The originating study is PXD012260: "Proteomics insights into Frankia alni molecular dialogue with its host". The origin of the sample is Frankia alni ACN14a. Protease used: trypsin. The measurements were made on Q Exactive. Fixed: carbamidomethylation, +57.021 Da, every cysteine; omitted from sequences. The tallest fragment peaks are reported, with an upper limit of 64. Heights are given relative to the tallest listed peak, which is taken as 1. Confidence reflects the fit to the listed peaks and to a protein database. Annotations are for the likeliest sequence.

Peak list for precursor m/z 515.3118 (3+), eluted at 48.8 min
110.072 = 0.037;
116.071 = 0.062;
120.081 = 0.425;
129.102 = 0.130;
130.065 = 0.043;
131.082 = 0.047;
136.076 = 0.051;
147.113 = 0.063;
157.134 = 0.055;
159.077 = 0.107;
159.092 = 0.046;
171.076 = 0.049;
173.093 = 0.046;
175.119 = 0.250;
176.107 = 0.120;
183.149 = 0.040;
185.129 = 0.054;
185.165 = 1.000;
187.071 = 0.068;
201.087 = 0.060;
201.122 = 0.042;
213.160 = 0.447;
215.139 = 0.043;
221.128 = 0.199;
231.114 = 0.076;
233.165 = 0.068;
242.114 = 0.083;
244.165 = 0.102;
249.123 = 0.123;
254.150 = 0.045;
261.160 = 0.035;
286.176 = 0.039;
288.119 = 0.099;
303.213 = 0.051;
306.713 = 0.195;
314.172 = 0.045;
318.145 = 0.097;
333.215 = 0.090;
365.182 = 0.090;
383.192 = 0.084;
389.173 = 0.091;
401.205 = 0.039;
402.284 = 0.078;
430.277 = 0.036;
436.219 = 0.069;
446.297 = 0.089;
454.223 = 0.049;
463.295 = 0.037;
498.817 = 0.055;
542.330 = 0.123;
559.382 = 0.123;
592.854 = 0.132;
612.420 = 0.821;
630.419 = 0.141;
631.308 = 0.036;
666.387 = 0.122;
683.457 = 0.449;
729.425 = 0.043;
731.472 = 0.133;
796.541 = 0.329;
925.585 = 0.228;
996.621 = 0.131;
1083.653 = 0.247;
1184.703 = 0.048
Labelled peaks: 175.119 = y1 +R; 303.213 = y2 +K; 402.284 = y3 +V; 612.420 = y5 +PI; 306.713 = y5++; 683.457 = y6 +A; 796.541 = y7 +L; 925.585 = y8 +E; 463.295 = y8++; 996.621 = y9 +A; 498.817 = y9++; 1083.653 = y10 +S; 542.330 = y10++; 1184.703 = y11 +T; 592.854 = y11++; 666.387 = y12++ +F; 213.160 = b2 +VL; 185.165 = a2; 131.082 = internal SA-CO; 157.134 = internal LA-CO; 159.077 = internal SA; 173.093 = internal AE-CO; 185.129 = internal LA; 201.087 = internal AE; 221.128 = internal FT-CO; 231.114 = internal FT-H2O; 233.165 = internal LF-CO; 249.123 = internal FT; 261.160 = internal LF; 288.119 = internal SAE; 314.172 = internal AEL; 120.081 = imm. F
Suggested sequence: VLFTSAELAPIVKR - 99%
PTMs: none
Formula: C72H122N18O19
Monoisotopic mass: 1542.9134 Da
Mass error: +0.1 ppm
Explained intensity: 73%
Backbone bonds with an ion: 11 of 13
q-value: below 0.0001
From protein: Acyl-CoA synthetase, long-chain fatty acid:CoA ligase (FRAAL1640, Q0RQ81)
Species: Frankia alni
Measured neutral mass: 1542.914 Da
Residues the ladder does not order: V1-L2, P10-I11
Likely interfering peptide: EGLTAIISVK, 2+, precursor 515.81. Ions: 147.113 = y1; 187.071 = b2; 333.215 = y3; 401.205 = b4; 446.297 = y4; 559.382 = y5; 630.419 = y6